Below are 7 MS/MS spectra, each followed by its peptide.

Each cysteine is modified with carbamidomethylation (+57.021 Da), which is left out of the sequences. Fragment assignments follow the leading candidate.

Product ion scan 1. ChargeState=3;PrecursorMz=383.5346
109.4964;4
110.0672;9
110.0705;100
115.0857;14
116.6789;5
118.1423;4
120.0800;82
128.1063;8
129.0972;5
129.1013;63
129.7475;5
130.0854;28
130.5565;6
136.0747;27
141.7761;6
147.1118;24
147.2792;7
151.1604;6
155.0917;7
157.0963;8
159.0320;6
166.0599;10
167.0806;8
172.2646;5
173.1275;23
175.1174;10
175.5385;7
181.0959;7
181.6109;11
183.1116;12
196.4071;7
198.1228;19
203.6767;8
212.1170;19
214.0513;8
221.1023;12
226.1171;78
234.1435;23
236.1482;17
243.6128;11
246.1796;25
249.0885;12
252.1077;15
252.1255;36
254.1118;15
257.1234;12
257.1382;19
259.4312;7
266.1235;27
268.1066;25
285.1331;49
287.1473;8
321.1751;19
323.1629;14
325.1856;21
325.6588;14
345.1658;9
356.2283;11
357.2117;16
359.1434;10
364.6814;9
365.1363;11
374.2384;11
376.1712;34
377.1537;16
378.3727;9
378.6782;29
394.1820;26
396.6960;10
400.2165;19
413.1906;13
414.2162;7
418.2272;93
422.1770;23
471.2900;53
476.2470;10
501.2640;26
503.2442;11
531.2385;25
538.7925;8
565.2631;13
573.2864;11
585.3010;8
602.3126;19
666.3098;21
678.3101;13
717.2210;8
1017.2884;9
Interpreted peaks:
110.07,imm H
120.08,imm F
129.10,y1-H2O
130.09,y1-NH3
147.11,y1
236.15,y4²⁺
246.18,y2
257.14,a2
285.13,b2
325.19,int(PQV)
356.23,y3-H2O
357.21,y3-NH3
374.24,y3
394.18,int(HQQ)
413.19,b3
471.29,y4
501.26,y8²⁺
531.24,int(HQQH)
678.31,b5
Candidate sequences:
1. FHQQHPQVK (98%)
Modified residues: none; Error: -5.8 ppm; Matched intensity: 38%; Measured neutral mass: 1147.582 Da

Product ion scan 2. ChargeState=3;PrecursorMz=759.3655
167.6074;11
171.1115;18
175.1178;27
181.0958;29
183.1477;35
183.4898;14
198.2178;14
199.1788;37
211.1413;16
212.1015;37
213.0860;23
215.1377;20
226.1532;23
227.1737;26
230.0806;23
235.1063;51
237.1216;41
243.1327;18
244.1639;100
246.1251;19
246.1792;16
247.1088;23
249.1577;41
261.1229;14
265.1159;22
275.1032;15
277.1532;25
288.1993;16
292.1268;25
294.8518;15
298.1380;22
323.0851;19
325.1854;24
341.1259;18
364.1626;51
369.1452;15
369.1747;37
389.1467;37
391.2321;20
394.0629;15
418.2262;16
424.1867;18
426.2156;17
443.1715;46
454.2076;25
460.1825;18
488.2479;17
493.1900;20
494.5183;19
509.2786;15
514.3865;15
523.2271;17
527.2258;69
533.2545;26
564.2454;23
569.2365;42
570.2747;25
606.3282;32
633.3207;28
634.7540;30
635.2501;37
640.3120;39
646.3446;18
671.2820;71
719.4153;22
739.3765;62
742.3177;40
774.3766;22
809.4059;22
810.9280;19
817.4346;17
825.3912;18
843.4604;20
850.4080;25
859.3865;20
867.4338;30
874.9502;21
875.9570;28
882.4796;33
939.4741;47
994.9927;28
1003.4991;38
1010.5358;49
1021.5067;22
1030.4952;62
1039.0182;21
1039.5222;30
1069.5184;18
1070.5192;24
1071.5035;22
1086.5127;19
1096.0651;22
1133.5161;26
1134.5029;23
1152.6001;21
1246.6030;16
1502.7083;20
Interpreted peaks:
364.16,y3
527.23,y4
564.25,b5
640.31,y5
739.38,y6
774.38,b7
850.41,y7-NH3
867.43,y7
1030.50,y8
1133.52,b10
1246.60,b11
1502.71,y12
Candidate sequences:
1. FGVEMPITEEIYQVLYCGK (98%)
Modified residues: only the fixed ones; Error: -6.9 ppm; Matched intensity: 17%; Measured neutral mass: 2275.075 Da

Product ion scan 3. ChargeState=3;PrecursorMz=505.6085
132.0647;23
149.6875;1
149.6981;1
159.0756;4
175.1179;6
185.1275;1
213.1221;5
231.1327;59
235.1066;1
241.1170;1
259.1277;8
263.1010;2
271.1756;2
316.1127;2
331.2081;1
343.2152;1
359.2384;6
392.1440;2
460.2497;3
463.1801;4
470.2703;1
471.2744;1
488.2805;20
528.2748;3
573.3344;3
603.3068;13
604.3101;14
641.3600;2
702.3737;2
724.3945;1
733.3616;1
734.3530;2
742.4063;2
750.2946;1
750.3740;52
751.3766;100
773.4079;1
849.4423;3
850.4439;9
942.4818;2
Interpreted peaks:
175.12,y1
331.21,y3
460.25,y4
528.27,b4
573.33,y5
641.36,b5
702.37,y6
724.39,b6-H2O
742.41,b6
773.41,y7
942.48,b8
Candidate sequences:
1. RIEEITAEIEVGR (90%)
Modified residues: none; Error: -4.2 ppm; Matched intensity: 7%; Measured neutral mass: 1513.804 Da

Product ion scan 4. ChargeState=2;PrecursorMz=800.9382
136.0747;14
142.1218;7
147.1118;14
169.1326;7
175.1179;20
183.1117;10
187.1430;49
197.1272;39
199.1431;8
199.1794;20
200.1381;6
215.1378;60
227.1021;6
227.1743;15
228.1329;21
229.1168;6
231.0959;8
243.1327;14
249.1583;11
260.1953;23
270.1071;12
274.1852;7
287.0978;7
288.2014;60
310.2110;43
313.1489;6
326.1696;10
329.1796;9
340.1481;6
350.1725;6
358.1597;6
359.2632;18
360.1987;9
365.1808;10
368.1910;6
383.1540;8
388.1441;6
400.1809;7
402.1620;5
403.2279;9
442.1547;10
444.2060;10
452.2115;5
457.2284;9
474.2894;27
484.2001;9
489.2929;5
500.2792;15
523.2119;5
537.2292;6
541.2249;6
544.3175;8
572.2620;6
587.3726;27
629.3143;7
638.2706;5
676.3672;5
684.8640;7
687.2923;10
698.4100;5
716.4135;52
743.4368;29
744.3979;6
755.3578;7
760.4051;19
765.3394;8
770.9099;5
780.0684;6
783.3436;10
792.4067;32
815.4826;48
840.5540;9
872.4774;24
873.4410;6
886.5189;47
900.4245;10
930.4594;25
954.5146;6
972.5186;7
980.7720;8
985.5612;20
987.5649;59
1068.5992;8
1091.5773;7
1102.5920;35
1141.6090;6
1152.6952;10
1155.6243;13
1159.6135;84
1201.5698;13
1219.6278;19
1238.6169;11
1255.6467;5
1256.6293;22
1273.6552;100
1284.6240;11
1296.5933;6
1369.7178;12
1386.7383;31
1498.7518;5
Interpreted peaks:
147.11,y1
187.14,a2
197.13,b2-H2O
200.14,int(LN-CO)
215.14,b2
228.13,int(LN)
229.12,int(VE)
243.13,int(EL)
260.20,y2
287.10,int(NGD)
310.21,b3-H2O
329.18,int(TLN)
340.15,int(ELD-H2O)
358.16,int(ELD)
359.26,y3
388.14,int(NGDT)
400.18,int(LNGD)
457.23,int(VELD)
474.29,y4
587.37,y5
684.86,y13-H2O²⁺
698.41,y6-H2O
716.41,y6
744.40,y14²⁺
815.48,y7
886.52,y8
987.56,y9
1102.59,y10
1141.61,y11-H2O
1159.61,y11
1255.65,y12-H2O
1256.63,y12-NH3
1273.66,y12
1369.72,y13-NH3
1386.74,y13
Candidate sequences:
1. LTLNGDTAVELDVLK (99%)
Modified residues: none; Error: -6.3 ppm; Matched intensity: 56%; Measured neutral mass: 1599.862 Da

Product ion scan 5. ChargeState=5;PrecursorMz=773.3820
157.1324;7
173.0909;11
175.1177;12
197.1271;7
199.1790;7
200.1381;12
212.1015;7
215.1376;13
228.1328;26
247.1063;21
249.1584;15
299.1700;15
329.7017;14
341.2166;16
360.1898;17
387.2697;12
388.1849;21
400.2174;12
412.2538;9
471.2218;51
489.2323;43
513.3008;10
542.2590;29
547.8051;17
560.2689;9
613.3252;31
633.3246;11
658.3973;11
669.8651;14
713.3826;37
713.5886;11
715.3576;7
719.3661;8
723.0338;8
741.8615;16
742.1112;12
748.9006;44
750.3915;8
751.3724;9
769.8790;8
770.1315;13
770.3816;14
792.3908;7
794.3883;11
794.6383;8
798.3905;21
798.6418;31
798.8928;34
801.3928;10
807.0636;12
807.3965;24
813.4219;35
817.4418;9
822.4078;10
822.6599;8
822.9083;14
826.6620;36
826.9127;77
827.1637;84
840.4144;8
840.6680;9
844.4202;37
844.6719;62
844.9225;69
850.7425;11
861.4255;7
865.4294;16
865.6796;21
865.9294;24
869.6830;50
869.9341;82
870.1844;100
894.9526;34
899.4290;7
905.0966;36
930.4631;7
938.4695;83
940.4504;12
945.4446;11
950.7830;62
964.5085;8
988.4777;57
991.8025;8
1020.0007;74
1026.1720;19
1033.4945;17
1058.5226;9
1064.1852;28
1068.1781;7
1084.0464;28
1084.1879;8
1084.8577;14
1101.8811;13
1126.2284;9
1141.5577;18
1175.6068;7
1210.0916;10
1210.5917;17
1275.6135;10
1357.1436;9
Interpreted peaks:
173.09,int(TA)
175.12,y1
197.13,int(IT-H2O)
200.14,int(LN-CO)
215.14,int(IT)
228.13,int(LN)
247.11,a2
299.17,int(ALN)
329.70,y5²⁺
341.22,int(LNI)
360.19,a3
387.27,y3
388.18,b3
400.22,int(TALN)
412.25,int(ALNI)
471.22,b4-H2O
489.23,b4
542.26,b5-H2O
547.81,y9²⁺
560.27,b5
613.33,y10²⁺
658.40,y5
669.87,y11²⁺
713.38,y12²⁺
723.03,y18³⁺
748.90,y13²⁺
807.06,y20³⁺
807.40,y20³⁺ 13C
813.42,y14²⁺
850.74,y21³⁺
894.95,y15²⁺
905.10,y22³⁺
938.47,y16²⁺
950.78,y23³⁺
988.48,y24³⁺
1020.00,y17²⁺
1026.17,y25³⁺
1064.19,y26³⁺
1084.05,y18²⁺
1101.88,y27³⁺
1141.56,y19²⁺
1210.09,y20²⁺
1210.59,y20²⁺ 13C
1275.61,y21²⁺
1357.14,y22²⁺
Candidate sequences:
1. (pyro)-QYITALNIIHYMHDKYSYEASLMALHDRDVIR (99%)
Modified residues: cyclisation to pyroglutamate on the N-terminus; Error: -6.1 ppm; Matched intensity: 49%; Measured neutral mass: 3861.874 Da

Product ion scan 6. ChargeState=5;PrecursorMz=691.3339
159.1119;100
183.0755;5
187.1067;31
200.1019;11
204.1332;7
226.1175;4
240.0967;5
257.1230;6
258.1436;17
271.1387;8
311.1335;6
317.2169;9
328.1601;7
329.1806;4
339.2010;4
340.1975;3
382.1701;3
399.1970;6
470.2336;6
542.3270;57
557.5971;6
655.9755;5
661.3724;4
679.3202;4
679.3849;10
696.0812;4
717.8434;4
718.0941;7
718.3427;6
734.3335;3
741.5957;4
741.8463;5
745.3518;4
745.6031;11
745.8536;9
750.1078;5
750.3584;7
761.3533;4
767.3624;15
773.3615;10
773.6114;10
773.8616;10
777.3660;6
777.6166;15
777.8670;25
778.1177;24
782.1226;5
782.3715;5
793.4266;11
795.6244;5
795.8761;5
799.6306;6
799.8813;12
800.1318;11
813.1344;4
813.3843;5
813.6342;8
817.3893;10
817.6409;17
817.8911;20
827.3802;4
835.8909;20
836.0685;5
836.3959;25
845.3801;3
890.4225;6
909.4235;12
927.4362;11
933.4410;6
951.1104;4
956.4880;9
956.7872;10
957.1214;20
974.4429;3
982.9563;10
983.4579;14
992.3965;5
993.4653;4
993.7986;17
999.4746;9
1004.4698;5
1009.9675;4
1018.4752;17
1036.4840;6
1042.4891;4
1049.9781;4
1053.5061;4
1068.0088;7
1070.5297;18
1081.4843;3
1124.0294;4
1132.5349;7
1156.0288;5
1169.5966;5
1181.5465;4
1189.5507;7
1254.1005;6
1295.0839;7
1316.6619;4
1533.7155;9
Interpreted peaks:
159.11,y3²⁺
187.11,b2
200.10,int(AQ)
204.13,y2
226.12,int(PQ)
257.12,int(QQ)
258.14,b3
271.14,int(AAQ)
317.22,y3
328.16,int(AQQ)
329.18,b4
339.20,int(PQL)
340.20,y6²⁺
399.20,int(AAQQ)
470.23,y8-NH3²⁺
542.33,y5
557.60,y14³⁺
679.32,y17³⁺
679.38,y6
767.36,y13²⁺
793.43,y7
827.38,y14-NH3²⁺
835.89,y14²⁺
836.07,y21³⁺
836.40,y14²⁺ 13C
890.42,y22³⁺
909.42,y15²⁺
956.49,y8
956.79,y24³⁺
957.12,y24³⁺ 13C
974.44,y16-NH3²⁺
982.96,y16²⁺
983.46,y16²⁺ 13C
999.47,y25³⁺
1009.97,y17-NH3²⁺
1018.48,y17²⁺
1053.51,y9-NH3
1068.01,y18²⁺
1070.53,y9
1169.60,y10
1189.55,y20²⁺
1316.66,y11
1533.72,y13
Candidate sequences:
1. SVAAQQAQYKDQVAFFHGCFVNYNHPQLGK (99%)
Modified residues: only the fixed ones; Error: -5.5 ppm; Matched intensity: 57%; Measured neutral mass: 3451.633 Da

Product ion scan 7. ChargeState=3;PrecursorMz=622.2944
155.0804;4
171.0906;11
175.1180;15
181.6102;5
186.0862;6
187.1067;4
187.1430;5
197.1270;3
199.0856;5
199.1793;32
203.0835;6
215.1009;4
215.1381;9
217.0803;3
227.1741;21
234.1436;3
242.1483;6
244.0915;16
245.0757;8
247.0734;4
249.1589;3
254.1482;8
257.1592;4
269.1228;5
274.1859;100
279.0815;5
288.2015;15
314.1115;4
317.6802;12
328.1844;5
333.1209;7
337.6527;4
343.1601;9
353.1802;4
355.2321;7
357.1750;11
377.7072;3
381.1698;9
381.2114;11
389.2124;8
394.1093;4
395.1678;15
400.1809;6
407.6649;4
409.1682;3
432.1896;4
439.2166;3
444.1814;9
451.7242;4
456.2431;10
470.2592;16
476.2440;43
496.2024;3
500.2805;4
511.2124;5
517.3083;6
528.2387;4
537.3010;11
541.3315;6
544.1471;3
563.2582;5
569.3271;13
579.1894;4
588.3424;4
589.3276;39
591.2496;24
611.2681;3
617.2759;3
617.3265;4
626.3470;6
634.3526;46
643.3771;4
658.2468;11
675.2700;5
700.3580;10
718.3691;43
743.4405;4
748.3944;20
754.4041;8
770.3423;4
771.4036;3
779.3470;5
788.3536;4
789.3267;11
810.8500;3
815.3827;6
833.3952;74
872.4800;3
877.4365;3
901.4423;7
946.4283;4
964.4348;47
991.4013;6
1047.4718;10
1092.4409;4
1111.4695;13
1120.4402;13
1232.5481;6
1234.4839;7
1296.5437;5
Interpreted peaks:
175.12,y1
186.09,int(GQ)
187.11,int(DV-CO)
199.18,a2
215.10,int(DV)
217.08,int(DE-CO)
227.17,b2
242.15,int(LQ)
244.09,int(QD)
245.08,int(DE)
247.07,int(MD)
257.16,y2-NH3
274.19,y2
279.08,int(M(ox)M)
333.12,int(GQM(ox))
343.16,int(QDV)
355.23,b3
357.18,int(LQD)
389.21,y3
394.11,int(M(ox)MD)
400.18,int(QDVG)
432.19,int(VGQM(ox))
456.24,int(LQDV)
470.26,b4
476.24,y4
541.33,a5
569.33,b5
589.33,y5
611.27,y10-H2O²⁺
626.35,b6
700.36,y6-H2O
718.37,y6
754.40,b7
810.85,y14-H2O²⁺
815.38,y7-H2O
833.40,y7
901.44,b8
946.43,y8-H2O
964.43,y8
1047.47,y9-CH4SO
1111.47,y9
1232.55,y11-CH4SO
1296.54,y11
Candidate sequences:
1. ILQDVGQM(ox)MDELSDVR (99%)
Modified residues: oxidation on M8; Error: -5.0 ppm; Matched intensity: 62%; Measured neutral mass: 1863.861 Da

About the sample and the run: The enzyme used for digestion was trypsin. How were the spectra acquired? On Orbitrap Fusion Lumos, using HCD.